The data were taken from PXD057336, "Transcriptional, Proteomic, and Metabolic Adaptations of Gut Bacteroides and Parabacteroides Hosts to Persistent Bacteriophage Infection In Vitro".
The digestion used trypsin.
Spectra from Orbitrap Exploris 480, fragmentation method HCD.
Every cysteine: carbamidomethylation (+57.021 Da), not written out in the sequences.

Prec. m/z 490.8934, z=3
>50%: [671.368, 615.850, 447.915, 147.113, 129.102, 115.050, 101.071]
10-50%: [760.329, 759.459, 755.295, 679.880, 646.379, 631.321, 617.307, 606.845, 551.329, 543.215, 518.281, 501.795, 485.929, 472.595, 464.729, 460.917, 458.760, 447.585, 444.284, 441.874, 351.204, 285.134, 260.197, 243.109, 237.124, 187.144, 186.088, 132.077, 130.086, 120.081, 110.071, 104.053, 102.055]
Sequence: FHEEPDVEHFGK, probability 99%
Modified residues: none | Share of listed intensity explained: 30% | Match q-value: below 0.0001 | Species: Bacteroides intestinalis | Observed mass: 1469.658 Da | Order not fixed by the main ion series: F1-H2, P5-D6, E8-H9, F10-G11
Fragment annotation: 147.113 is y1, 351.204 is y3, 617.307 is y5, 464.729 is y8++, 285.134 is b2, 543.215 is b4, 755.295 is b6, 129.102 is y1-H2O, 130.086 is y1-NH3, 102.055 is Imm-E, 110.071 is Imm-H, 120.081 is Imm-F
Probably mixed in: GGQEVDKLKEELK (3+), giving 115.050 is b2, 243.109 is b3, 260.197 is y2, 518.281 is y4, 646.379 is y5, 759.459 is y6